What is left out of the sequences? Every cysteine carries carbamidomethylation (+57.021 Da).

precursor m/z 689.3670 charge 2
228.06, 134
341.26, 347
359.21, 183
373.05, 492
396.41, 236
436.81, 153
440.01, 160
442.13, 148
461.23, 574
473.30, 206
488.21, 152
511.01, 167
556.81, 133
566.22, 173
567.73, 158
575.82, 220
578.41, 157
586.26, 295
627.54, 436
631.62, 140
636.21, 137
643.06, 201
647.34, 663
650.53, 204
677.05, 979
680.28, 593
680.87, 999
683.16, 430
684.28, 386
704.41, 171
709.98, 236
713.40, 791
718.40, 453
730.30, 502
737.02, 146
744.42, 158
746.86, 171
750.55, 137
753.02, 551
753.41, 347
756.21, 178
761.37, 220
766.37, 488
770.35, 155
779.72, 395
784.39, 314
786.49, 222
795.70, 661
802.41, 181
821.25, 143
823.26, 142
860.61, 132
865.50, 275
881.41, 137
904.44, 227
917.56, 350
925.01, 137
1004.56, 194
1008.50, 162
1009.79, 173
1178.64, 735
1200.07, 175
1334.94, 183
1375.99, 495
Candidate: NLLTAFAGESQAR (99%)
Mods: none; Molecular formula: C59H96N18O20; Theoretical neutral mass: 1376.7048 Da; Error: +10.6 ppm; Bonds covered: 7 of 12; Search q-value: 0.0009; Order taken from the database: N1-L2, T4-A5, G8-E9, Q11-R13
Peak identities: 341.26 [b3+], 461.23 [y4+], 575.82 [y11++], 647.34 [y6+], 680.28 [parent-H2O++], 713.40 [b7-H2O+], 718.40 [y7+], 865.50 [y8+], 917.56 [b9+], 1004.56 [b10+]

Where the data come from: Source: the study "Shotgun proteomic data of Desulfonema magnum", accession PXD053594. Species of origin: Desulfonema magnum str. Montpellier. Cell pellets lysed in urea/thiourea buffer, reduced, alkylated, in-solution trypsin digest (1 µg); nanoLC trap-column with 25 cm C18 column, 240 min gradient; captive spray ESI, amaZon speed ETD ion trap, positive mode, top-20 MS/MS. Experimental condition: material: cells; medium: 4-hydroxybenzoate; extract: whole-cell lysate, in-solution tryptic digest (shotgun). Cleaved with trypsin. The experiment used Bruker Daltonics amaZon series as its mass spectrometer. Low-resolution MS/MS; allow 0.5 m/z on fragment masses.